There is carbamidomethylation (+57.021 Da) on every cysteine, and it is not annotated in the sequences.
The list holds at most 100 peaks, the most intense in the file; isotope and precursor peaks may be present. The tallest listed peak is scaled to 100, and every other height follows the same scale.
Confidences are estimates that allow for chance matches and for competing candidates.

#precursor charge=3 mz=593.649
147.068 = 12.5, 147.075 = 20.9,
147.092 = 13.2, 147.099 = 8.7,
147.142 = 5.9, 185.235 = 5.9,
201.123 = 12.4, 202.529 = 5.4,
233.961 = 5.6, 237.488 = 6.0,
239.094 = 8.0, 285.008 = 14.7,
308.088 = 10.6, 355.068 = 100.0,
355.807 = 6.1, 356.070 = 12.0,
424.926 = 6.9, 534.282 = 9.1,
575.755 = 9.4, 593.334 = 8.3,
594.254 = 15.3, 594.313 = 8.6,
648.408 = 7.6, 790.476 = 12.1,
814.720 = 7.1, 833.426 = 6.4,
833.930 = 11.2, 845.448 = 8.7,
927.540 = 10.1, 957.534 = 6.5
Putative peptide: LGFDVNDDIAAPYIKK
ID confidence: tentative, 60%
Observed mass: 1777.925 Da
Annotated peaks: 648.408 -> y(5), 790.476 -> y(7), 833.426 -> y(15)++, 833.930 -> y(15)++ iso1

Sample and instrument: The digest was prepared with trypsin. Spectra were recorded on Orbitrap Fusion Lumos using HCD fragmentation.